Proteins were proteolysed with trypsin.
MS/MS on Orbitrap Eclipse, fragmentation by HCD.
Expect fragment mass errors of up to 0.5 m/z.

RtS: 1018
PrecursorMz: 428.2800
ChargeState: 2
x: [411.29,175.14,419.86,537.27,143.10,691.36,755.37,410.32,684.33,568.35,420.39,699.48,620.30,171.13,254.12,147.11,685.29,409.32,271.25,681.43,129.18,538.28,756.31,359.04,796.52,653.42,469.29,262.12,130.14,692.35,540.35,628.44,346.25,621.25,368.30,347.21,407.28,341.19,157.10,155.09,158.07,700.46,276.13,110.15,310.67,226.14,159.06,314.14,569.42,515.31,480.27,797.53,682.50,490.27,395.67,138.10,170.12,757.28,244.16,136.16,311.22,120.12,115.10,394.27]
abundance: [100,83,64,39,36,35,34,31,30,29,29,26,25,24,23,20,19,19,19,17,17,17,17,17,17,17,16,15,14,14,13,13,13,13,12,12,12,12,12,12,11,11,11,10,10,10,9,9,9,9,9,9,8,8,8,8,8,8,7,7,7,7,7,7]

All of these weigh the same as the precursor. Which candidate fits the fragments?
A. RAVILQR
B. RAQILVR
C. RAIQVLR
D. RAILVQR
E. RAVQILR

Best fit: C
b and y ions matched to peaks: 5 for A, 6 for B, 8 for C, 6 for D and 6 for E.

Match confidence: 99%
Annotated peaks: 175.14 [y1], 568.35 [b5], 699.48 [y6], 681.43 [b6], 129.18 [a1], 469.29 [b4], 628.44 [y5], 341.19 [b3], 157.10 [y1-H2O], 700.46 [y6 M+1], 569.42 [b5 M+1], 515.31 [y4], 682.50 [b6 M+1]